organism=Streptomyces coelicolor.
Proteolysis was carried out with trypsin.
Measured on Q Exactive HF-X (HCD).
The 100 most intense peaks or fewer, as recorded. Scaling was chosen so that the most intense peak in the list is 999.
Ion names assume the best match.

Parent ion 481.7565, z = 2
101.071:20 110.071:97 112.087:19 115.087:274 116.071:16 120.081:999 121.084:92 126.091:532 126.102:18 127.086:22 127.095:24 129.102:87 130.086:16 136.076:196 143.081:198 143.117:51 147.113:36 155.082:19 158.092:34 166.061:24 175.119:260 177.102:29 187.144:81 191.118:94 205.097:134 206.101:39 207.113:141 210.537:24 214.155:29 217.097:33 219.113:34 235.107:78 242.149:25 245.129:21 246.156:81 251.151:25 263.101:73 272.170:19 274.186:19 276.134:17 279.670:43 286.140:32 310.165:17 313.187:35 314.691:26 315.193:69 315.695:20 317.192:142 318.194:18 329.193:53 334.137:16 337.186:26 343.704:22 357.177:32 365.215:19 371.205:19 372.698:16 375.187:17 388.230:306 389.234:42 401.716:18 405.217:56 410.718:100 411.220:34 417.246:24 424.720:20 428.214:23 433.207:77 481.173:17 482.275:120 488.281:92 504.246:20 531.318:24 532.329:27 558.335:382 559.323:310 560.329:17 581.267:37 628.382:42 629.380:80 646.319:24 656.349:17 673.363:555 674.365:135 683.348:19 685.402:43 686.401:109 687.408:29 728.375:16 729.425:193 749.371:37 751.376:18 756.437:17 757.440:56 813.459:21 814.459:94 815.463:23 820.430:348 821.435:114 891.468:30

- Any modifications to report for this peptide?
  Yes, list acetylation on K5.

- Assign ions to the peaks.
  175.119 y1 +R, 246.156 y2 +A, 317.192 y3 +A, 388.230 y4 +A, 558.335 y5 +K[+42.0106], 279.670 y5^2+, 673.363 y6 +D, 337.186 y6^2+, 820.430 y7 +F, 410.718 y7^2+, 891.468 y8 +A, 143.081 b2 +AA, 646.319 b6, 158.092 y1-17, 371.205 y4-17, 401.716 y7-18^2+, 115.087 a2, 191.118 int(AF-28), 214.155 int(K[+42.0106]A-28), 219.113 int(AF), 235.107 int(FD-28), 242.149 int(K[+42.0106]A), 263.101 int(FD), 286.140 int(DK[+42.0106]), 313.187 int(K[+42.0106]AA), 334.137 int(AFD), 357.177 int(DK[+42.0106]A), 428.214 int(DK[+42.0106]AA), 433.207 int(FDK[+42.0106]), 504.246 int(AFDK[+42.0106]), 112.087 imm. R-17, 120.081 imm. F, 126.091 imm. K(ac)-17, 143.117 imm. K(ac), 121.084 imm. F isotope, 127.095 imm. K(ac)-17 isotope, 318.194 y3 isotope, 389.234 y4 isotope, 411.220 y7^2+ isotope, 674.365 y6 isotope, 821.435 y7 isotope

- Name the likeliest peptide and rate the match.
  AAFDK[+42.0106]AAAR
How sure: 99%

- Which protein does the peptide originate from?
  Secreted protein (SCO2780, Q9L074), residues 204 to 212.

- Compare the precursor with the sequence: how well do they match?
  m/z calculated: 481.7563. Resulting error: +0.3 ppm.

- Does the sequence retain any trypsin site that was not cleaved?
  Count: 0.

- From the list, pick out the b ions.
  b2 and b6.